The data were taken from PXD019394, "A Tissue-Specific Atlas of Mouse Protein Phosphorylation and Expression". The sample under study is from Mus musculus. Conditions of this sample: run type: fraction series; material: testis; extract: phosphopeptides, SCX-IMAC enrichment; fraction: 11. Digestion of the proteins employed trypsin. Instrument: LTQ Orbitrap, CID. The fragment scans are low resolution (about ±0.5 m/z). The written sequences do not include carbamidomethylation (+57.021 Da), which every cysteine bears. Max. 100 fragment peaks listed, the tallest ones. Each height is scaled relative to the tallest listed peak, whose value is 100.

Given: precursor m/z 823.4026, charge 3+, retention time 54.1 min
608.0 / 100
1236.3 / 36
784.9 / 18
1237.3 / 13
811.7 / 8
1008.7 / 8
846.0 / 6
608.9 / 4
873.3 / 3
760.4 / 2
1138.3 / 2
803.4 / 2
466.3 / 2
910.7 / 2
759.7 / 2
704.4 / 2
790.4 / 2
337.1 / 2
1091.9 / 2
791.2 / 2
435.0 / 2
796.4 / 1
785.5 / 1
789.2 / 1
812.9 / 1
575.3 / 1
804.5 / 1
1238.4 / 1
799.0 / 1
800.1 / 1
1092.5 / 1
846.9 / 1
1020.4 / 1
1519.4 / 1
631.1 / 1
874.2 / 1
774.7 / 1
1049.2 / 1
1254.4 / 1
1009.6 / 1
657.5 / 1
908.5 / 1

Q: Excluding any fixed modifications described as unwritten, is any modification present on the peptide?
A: Yes, it has phosphorylation on S3.

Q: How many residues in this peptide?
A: Residue count: 21.

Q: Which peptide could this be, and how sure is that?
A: ERS[Phospho]PVELFTDPGEKVEVMLGR (0.99)

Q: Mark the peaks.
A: 803.4 (y7), 466.3 (y8(2+)), 608.0 (y11(2+)), 846.0 (y15(2+)), 910.7 (y16(2+)), 1008.7 (y18(2+)), 873.3 (b7-18), 1236.3 (b10-18), 1138.3 (b20-18(2+)), 804.5 (y7 13C), 874.2 (b7-18 13C), 1237.3 (b10-18 13C)

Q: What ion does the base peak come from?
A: The identity of the m/z 608.0 peak is y11(2+): the last 11 residues (PGEKVEVMLGR), charge 2+.

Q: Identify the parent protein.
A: RIKEN cDNA 1700013H16 gene (1700013H16Rik, Q9DAC5), residues 122 to 142.

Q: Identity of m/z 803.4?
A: Ion: y7. m/z: 803.4. Corresponds to the last 7 residues (VEVMLGR), charge 1+.